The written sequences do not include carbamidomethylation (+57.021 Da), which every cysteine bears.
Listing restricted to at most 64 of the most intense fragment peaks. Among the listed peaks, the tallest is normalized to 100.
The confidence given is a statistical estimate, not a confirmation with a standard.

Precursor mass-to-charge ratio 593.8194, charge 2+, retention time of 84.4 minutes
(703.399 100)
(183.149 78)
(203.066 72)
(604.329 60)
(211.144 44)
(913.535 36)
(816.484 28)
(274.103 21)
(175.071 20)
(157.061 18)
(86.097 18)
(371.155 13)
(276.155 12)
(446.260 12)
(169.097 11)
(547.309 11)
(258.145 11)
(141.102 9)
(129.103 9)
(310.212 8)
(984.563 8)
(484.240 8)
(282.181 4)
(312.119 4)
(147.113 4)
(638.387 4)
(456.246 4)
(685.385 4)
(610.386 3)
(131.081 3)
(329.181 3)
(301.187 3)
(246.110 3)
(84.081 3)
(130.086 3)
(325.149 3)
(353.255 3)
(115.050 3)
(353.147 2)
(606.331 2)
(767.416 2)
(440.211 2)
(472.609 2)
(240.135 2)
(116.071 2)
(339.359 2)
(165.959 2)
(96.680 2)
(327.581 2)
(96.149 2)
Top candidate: SDAPIVGTGIEK
Certainty: almost certain, 99%
Formula: C51H87N13O19
Theoretical neutral mass: 1185.6241 Da
Bonds covered: 9 of 11
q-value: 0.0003
Organism: Helicobacter pylori
Neutral mass: 1185.624 Da
Fragment annotation: 147.113 = y1 | 276.155 = y2 | 446.260 = y4 | 547.309 = y5 | 604.329 = y6 | 703.399 = y7 | 816.484 = y8 | 913.535 = y9 | 984.563 = y10 | 203.066 = b2 | 274.103 = b3 | 371.155 = b4 | 484.240 = b5 | 129.103 = y1-H2O | 130.086 = y1-NH3 | 258.145 = y2-H2O | 685.385 = y7-H2O | 353.147 = b4-H2O | 175.071 = a2 | 246.110 = a3 | 456.246 = a5 | 141.102 = int. AP-CO | 169.097 = int. AP | 183.149 = int. PI-CO | 211.144 = int. PI | 282.181 = int. API | 310.212 = int. PIV | 329.181 = int. GTGI | 84.081 = imm K-NH3 | 86.097 = imm L/I

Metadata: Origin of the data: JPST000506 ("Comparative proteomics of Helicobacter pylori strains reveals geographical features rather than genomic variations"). enzyme=trypsin.